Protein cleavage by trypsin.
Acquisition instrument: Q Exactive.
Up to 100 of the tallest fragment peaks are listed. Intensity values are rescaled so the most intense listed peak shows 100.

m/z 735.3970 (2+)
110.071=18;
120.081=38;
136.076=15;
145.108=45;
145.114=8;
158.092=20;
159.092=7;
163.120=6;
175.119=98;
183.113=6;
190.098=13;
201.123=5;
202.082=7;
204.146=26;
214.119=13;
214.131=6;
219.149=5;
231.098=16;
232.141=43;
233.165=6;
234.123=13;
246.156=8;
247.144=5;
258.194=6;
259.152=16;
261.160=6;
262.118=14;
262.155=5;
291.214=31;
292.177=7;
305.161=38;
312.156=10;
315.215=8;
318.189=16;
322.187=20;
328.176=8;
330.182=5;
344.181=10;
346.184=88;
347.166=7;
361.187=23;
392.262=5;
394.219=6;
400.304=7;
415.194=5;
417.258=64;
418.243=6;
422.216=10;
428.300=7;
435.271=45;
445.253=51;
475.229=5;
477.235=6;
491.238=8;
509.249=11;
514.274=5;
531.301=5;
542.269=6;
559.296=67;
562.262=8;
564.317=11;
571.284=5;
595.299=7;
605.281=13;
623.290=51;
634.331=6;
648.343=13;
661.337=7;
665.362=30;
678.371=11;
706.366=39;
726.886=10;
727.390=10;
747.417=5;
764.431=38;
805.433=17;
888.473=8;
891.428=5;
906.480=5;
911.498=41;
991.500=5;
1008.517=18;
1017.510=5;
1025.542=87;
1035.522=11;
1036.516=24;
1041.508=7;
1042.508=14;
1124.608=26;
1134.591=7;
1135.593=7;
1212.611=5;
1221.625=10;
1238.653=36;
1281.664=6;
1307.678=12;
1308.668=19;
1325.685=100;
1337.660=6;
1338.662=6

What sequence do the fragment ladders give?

The precursor at m/z 735.3970, charge 2+, has a neutral mass of 1468.779 Da.

From the C-terminus, the y series, with water plus one proton (19.018) as its origin:
y1 175.119: +156.101 = R
y2 322.187: +147.068 = F
y3 435.271: +113.084 = L/I
y4 564.317: +129.046 = E
y5 665.362: +101.045 = T
y6 764.431: +99.069 = V
y7 911.498: +147.067 = F
y8 1025.542: +114.044 = N
y9 1124.608: +99.066 = V
y10 1238.653: +114.045 = N
Remainder from the last y ion to MH+: 231.13 = S with the terminal +144.10

We read the b series from the N-terminus, starting from a proton (1.007):
b1 232.141: +231.134 = S with the terminal +144.10
b2 346.184: +114.043 = N
b3 445.253: +99.069 = V
b4 559.296: +114.043 = N
b5 706.366: +147.070 = F
b6 805.433: +99.067 = V
b7 906.480: +101.047 = T
b8 1035.522: +129.042 = E
Beyond the last b ion, up to the whole peptide (MH+, less water): 416.25 = an unread stretch

Result: [iTRAQ4plex]-SNVNFVTEIFR, 1468.780 Da (calculated). Caveat: nothing in these steps tells L from I.

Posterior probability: 99%
Marked peaks:
- 175.119: y1
- 346.184: b2
- 1025.542: y8
- 559.296: b4
- 417.258: a3
- 445.253: b3
- 435.271: y3
- 145.108: intact tag
- 232.141: b1
- 911.498: y7
- 706.366: b5
- 305.161: y2-NH3
- 764.431: y6
- 120.081: imm. F
- 1238.653: y10
- 665.362: y5
- 204.146: a1
- 1124.608: y9
- 361.187: VNF internal
- 322.187: y2
- 158.092: y1-NH3
- 1008.517: y8-NH3
- 805.433: b6
- 318.189: a2
- 231.098: TE internal
- 262.118: NF internal
- 234.123: NF-CO internal
- 214.119: NV internal
- 678.371: a5
- 564.317: y4
- 1035.522: b8
- 727.390: precursor-NH3²⁺+i
- 344.181: TEI internal
- 1221.625: y10-NH3
- 726.886: precursor-NH3²⁺
- 888.473: b7-H2O
- 328.176: b2-H2O
- 233.165: IF-CO internal
- 418.243: y3-NH3
- 183.113: VT-H2O internal
- 477.235: FVTE internal
- 261.160: IF internal
- 542.269: b4-NH3
- 475.229: NVNF internal
- 201.123: VT internal
- 531.301: a4
- 906.480: b7
- 247.144: FV internal
- 1017.510: b8-H2O
- 219.149: FV-CO internal